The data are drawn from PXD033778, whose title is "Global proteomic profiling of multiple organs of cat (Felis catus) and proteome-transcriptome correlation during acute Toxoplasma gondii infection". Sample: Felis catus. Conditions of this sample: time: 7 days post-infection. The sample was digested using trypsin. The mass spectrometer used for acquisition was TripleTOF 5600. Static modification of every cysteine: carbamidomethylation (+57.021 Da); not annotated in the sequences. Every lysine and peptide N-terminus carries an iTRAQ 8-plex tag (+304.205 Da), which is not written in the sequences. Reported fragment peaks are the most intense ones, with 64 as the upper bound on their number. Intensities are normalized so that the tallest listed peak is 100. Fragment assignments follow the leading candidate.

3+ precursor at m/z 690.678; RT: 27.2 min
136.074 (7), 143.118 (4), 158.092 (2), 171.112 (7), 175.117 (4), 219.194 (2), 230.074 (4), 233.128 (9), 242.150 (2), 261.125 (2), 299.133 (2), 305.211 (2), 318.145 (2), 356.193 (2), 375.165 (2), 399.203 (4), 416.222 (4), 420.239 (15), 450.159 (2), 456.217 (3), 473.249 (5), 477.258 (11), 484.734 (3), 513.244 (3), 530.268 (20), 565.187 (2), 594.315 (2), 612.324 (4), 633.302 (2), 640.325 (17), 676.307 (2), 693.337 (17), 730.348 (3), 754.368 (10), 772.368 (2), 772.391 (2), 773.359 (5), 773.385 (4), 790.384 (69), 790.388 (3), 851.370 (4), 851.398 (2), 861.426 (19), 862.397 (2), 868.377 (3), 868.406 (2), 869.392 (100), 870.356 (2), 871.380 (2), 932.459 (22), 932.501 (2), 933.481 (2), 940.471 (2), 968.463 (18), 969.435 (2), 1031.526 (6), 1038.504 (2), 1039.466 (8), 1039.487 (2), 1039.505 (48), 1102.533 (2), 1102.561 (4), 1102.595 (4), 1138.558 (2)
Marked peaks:
175.117  y1
416.222  y4
473.249  y5
530.268  y6
693.337  y7
790.384  y8
861.426  y9
932.459  y10
1031.526  y11
1102.561  y12
420.239  b1
477.258  b2
640.325  b3
754.368  b4
869.392  b5
968.463  b6
1039.505  b7
1138.558  b8
158.092  y1-NH3
399.203  y4-NH3
456.217  y5-NH3
513.244  y6-NH3
676.307  y7-NH3
772.368  y8-H2O
773.359  y8-NH3
851.370  b5-H2O
612.324  a3
940.471  a6
143.118  int VA-CO
171.112  int VA
233.128  int PY-CO
242.150  int AVA
261.125  int PY
299.133  int GGPS
318.145  int PYG
375.165  int PYGG
450.159  int GYND
136.074  Y immonium
305.211  whole tag
Candidate peptides:
- DGYNDVAVAAPYGGPSGR | near certain
Mods: only the fixed ones
Formula: C83[13C]7H136N25[15N]O30
Calculated monoisotopic mass: 2069.0121 Da
Cleavages seen: 15 of 17
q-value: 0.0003
Taxon: Felis catus
Observed mass: 2069.012 Da
Residues the ladder does not order: P15-G17